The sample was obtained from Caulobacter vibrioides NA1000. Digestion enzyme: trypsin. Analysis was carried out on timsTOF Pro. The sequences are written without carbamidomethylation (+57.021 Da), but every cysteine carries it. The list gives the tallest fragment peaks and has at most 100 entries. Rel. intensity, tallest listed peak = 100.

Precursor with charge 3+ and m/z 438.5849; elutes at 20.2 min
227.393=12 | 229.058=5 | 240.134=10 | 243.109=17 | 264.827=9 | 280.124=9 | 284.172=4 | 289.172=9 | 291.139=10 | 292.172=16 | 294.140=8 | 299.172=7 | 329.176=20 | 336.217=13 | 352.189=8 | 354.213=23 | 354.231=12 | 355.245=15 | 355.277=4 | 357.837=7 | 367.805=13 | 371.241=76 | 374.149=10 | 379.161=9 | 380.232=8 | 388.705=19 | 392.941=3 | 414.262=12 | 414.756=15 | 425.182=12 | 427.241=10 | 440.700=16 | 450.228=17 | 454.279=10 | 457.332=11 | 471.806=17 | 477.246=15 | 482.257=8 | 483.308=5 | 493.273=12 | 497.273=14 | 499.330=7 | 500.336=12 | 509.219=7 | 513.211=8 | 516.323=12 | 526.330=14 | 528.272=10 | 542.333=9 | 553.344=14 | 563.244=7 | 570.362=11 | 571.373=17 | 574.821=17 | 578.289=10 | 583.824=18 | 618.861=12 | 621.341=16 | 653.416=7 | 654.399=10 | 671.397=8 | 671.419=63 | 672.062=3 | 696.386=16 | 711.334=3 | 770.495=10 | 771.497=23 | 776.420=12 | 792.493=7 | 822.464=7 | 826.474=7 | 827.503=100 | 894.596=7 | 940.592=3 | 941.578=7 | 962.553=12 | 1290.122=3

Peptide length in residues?
Its length is 12 residues.

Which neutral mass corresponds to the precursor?
1312.733 Da, calculated as (m/z − 1.00728) × 3.

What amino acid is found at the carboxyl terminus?
Arginine, i.e. R.

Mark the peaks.
371.24 → y3
499.33 → y4
570.36 → y5
671.42 → y6
336.22 → y6²⁺
770.50 → y7
827.50 → y8
414.26 → y8²⁺
940.59 → y9
374.15 → b3
354.21 → y3-NH3
553.34 → y5-NH3
653.42 → y6-H2O
654.40 → y6-NH3
299.17 → internal QLG

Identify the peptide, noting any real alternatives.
{"MNQLGVTAKPVR": "very high, 99%"}

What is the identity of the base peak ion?
The ion at m/z 827.503 is y8, corresponding to the last 8 residues (GVTAKPVR), charge 1+.